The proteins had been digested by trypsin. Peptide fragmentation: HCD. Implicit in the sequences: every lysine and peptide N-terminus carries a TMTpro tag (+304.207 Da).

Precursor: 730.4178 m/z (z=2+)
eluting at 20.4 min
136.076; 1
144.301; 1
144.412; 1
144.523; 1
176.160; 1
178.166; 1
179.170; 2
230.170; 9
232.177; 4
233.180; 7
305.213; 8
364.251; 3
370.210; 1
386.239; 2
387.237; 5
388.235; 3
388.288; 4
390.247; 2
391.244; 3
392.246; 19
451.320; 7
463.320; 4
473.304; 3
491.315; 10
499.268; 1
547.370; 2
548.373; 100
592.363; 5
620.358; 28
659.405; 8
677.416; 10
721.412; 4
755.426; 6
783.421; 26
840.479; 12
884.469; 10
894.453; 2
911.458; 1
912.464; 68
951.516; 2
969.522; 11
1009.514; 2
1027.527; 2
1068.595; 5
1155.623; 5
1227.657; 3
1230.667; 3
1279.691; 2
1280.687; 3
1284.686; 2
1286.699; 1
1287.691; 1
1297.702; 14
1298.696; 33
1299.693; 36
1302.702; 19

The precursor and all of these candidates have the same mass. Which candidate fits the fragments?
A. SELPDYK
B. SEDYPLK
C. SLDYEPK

Best fit: C
Matched b and y fragment ions: 4 for A, 4 for B and 10 for C.

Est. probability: 0.95
Ion assignments:
548.373 → y2
912.464 → b5
620.358 → b3
783.421 → b4
392.246 → b1
840.479 → y4
677.416 → y3
884.469 → a5
659.405 → y3-18
305.213 → intact tag
451.320 → y1
755.426 → a4
1068.595 → y6
592.363 → a3
721.412 → parent-18^2
364.251 → a1
894.453 → b5-18
1009.514 → b6
136.076 → imm(Y)